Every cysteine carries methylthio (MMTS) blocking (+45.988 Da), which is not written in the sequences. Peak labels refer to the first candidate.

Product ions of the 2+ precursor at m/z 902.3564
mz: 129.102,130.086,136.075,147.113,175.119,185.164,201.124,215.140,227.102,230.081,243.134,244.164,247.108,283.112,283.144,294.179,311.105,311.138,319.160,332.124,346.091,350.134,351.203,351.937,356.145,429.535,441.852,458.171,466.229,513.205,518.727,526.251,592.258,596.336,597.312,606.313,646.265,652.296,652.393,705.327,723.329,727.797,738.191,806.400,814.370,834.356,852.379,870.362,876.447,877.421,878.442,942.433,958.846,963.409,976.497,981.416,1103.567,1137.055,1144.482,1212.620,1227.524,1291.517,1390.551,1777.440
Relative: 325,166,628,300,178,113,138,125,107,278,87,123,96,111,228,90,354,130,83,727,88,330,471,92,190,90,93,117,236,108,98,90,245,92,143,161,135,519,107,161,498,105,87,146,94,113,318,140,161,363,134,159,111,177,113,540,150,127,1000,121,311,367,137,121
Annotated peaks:
y1-H2O	129.10
y1-NH3	130.09
Imm-Y	136.08
y1	147.11
internal YM[Oxidation]-CO	283.11
internal FY-CO	283.14
y2	294.18
internal YM[Oxidation]	311.11
internal FY	311.14
b3-H2O	332.12
b3	350.13
y3	351.20
internal FYM[Oxidation]	458.17
y4	466.23
b4	513.21
y11^2	646.27
y6	652.30
y7-H2O	705.33
y7	723.33
y12^2	727.80
y8-H2O	834.36
y8	852.38
precursor-CH4SO^2	870.36
y9-H2O	963.41
y9	981.42
y10	1144.48
y11-CH4SO	1227.52
y11	1291.52
Putative peptide: DSFYM[Oxidation]YEEAGEDGFK [firm]
Modifications: oxidation on M5 | Elemental formula: C80H106N16O30S | Monoisotopic mass: 1802.6981 Da | Explained intensity: 64% | Precursor neutral mass: 1802.698 Da

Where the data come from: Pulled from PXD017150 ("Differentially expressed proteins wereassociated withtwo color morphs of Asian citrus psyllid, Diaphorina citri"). In terms of species, the sample is from Diaphorina citri. Enzyme: trypsin. The experiment used Q Exactive as its mass spectrometer.